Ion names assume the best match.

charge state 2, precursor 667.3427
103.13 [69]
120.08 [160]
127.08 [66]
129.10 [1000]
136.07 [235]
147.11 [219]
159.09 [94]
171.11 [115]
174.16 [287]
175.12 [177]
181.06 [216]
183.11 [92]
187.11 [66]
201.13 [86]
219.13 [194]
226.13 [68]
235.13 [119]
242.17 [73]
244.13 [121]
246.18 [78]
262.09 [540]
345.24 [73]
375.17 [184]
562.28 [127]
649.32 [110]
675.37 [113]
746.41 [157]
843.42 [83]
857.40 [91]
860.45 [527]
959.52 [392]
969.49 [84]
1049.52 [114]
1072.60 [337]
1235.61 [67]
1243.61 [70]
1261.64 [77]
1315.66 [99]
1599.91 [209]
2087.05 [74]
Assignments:
* 129.10 = y1-H2O
* 246.18 = y2
* 262.09 = b2
* 375.17 = b3
* 562.28 = y5
* 675.37 = y6
* 746.41 = y7
* 843.42 = y8-NH3
* 860.45 = y8
* 959.52 = y9
* 1072.60 = y10
Top hit: NM[+15.9949]LVNALNSDVK
Match probability: 0.99
Bond coverage: 7 of 11
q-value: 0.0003
Precursor neutral mass: 1332.671 Da
Residues the ladder does not order: N1-M2, N8-D10, V11-K12

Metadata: Proteins were digested with trypsin.